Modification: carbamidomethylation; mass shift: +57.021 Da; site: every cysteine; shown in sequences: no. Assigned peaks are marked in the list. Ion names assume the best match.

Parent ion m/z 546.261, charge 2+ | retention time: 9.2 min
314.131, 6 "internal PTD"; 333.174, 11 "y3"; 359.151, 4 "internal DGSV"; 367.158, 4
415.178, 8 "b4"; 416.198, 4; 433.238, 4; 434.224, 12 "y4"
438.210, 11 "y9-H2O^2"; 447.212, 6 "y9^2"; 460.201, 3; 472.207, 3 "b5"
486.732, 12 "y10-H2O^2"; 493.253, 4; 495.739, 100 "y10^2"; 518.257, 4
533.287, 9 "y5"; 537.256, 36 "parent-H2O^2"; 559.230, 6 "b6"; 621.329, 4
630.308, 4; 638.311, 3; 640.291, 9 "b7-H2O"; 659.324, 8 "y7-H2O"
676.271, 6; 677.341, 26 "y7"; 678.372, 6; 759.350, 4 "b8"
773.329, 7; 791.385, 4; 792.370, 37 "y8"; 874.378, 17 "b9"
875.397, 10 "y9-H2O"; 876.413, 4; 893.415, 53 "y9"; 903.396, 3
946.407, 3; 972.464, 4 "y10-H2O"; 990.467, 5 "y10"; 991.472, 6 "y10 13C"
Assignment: TPTDGSVTN(deam)AK (98%)
PTMs: deamidation on N9
Molecular formula: C44H74N12O20
Taxon: Mycobacterium phage
Observed mass: 1090.507 Da

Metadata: Sample organism: Mycobacterium phage Bxb1. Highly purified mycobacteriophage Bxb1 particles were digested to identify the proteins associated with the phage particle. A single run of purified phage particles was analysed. Experimental condition: material: purified phage particles; extract: SDS lysate, S-trap tryptic digest. Proteolysis: trypsin. MS/MS acquired on timsTOF Pro 2.